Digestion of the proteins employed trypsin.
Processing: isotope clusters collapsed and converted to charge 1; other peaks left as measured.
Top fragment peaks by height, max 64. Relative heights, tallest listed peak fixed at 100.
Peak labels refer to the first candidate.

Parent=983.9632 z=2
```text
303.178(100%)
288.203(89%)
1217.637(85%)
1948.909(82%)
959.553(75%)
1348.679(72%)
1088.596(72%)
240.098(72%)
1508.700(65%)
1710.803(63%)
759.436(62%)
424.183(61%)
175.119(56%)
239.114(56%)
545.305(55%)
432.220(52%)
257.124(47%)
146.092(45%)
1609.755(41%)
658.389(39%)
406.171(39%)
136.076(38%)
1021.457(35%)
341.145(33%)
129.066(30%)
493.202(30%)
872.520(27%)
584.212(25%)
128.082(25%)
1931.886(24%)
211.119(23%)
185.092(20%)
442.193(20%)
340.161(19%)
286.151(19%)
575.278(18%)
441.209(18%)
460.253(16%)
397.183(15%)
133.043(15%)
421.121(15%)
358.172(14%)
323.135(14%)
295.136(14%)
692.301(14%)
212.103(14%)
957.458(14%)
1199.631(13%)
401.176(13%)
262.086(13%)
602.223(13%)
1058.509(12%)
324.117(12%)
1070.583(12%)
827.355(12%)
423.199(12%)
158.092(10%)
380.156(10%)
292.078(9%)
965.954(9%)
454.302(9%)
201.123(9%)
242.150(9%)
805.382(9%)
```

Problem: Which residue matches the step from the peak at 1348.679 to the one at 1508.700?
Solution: The spacing comes out at 160.021. That corresponds to cysteine (C) with carbamidomethylation, residue mass 160.031.

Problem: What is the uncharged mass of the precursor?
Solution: With 1.00728 as the proton mass, (m/z − 1.00728) × 2 = 1965.912 Da.

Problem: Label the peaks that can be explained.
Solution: imm(C(cam)) = 133.043, y1-NH3 = 158.092, y1 = 175.119, internal SL = 201.123, b2-H2O = 239.114, b2-NH3 = 240.098, b2 = 257.124, internal TC[Carbamidomethyl] = 262.086, y2-NH3 = 286.151, internal C[Carbamidomethyl]M = 292.078, y2 = 303.178, b3-H2O = 340.161, b3-NH3 = 341.145, b3 = 358.172, internal C[Carbamidomethyl]ME = 421.121, y3 = 432.220, b4-H2O = 441.209, b4-NH3 = 442.193, y4 = 545.305, b5-NH3 = 602.223, y5 = 658.389, y6 = 759.436, y13 2+ = 805.382, y7 = 872.520, y8 = 959.553, y9-H2O = 1070.583, y9 = 1088.596, y10-H2O = 1199.631, y10 = 1217.637, y11 = 1348.679, y12 = 1508.700, y13 = 1609.755, y14 = 1710.803

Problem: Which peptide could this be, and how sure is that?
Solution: QQTTC[Carbamidomethyl]MEESLTLLEQR
Confidence: 99%

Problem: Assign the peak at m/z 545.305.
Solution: Ion y4 is the peak at m/z 545.305: the last 4 residues (LEQR), charge 1+.

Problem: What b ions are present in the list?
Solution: b2 and b3.

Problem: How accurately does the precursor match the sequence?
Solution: With a calculated m/z of 983.9641, the error comes to -0.9 ppm.

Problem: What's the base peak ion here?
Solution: m/z 303.178, ion y2, the last 2 residues (QR), charge 1+.